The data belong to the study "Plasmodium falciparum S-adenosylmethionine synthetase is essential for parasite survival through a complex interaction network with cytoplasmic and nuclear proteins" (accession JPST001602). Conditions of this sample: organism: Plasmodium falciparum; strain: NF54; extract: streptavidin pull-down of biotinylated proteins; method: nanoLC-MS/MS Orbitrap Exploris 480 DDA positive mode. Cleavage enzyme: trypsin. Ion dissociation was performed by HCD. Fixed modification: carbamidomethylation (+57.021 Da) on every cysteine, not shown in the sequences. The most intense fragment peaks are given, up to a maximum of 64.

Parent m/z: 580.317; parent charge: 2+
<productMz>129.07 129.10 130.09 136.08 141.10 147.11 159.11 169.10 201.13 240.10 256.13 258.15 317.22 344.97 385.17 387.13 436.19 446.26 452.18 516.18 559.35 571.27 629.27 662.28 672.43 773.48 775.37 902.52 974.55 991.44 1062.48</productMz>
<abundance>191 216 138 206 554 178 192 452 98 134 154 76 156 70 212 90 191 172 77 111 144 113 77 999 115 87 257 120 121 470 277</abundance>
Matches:
  EQETLIEGLK (confidence 0.99)
Elemental formula: C50H86N12O19
Theoretical neutral mass: 1158.6132 Da
Matched intensity: 23%
Bond coverage: 7 of 9
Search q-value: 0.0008
Measured neutral mass: 1158.619 Da
Marked peaks: 129.10 y1-H2O | 130.09 y1-NH3 | 147.11 y1 | 240.10 b2-H2O | 317.22 y3 | 446.26 y4 | 559.35 y5 | 672.43 y6 | 773.48 y7 | 902.52 y8